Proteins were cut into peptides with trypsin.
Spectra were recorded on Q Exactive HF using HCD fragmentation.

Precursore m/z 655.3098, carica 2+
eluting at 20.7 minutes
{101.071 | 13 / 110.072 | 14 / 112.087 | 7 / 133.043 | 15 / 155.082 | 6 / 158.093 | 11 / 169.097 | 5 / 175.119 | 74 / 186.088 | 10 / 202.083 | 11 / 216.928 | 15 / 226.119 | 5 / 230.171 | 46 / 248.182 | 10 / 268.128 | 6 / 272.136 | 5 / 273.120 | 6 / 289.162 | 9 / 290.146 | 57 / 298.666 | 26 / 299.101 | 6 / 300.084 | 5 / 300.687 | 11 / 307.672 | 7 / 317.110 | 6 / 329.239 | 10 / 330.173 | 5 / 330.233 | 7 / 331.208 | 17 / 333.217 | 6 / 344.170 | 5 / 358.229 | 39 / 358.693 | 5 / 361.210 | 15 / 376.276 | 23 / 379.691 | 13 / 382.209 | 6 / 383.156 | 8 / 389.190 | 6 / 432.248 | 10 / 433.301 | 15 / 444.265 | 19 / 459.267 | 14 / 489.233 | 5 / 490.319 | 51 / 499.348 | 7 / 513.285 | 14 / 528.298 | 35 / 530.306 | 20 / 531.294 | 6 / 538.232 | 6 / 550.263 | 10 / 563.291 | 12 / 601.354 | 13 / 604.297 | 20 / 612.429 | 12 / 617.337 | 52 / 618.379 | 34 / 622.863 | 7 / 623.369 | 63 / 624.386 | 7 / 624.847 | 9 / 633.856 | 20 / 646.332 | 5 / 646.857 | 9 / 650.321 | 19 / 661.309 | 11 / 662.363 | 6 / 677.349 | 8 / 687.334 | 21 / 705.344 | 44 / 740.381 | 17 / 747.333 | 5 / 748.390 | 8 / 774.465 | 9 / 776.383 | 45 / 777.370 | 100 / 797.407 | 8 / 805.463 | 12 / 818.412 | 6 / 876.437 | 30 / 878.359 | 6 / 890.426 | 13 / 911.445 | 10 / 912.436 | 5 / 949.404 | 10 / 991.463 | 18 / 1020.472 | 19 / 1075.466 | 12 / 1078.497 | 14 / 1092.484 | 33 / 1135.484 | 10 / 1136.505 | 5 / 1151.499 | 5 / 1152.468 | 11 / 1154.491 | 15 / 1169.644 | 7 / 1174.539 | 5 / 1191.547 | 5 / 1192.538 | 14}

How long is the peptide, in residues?
10 residues in total.

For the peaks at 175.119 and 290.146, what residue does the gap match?
For a gap of 115.027, the match is aspartate (D), with residue mass 115.027.

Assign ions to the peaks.
175.12: y1, 290.15: y2, 230.17: whole tag, 1020.47: b8, 650.32: b4, 361.21: b1, 563.29: b3, 158.09: y1-NH3, 1135.48: b9, 432.25: b2, 949.40: y9, 112.09: imm R-NH3, 878.36: y8, 818.41: b6, 273.12: y2-NH3, 333.22: a1, 747.33: y7, 272.14: y2-H2O

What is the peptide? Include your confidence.
[TMT6plex]-MAMSPASDDR, 0.99

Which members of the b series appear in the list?
b1, b2, b3, b4, b6, b8 and b9.

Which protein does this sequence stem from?
Glypican-1 (Gpc1, P35053), residues 405 to 414.

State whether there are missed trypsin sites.
None.

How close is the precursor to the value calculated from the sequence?
Taking 655.3075 as the calculated m/z, the error equals +3.5 ppm.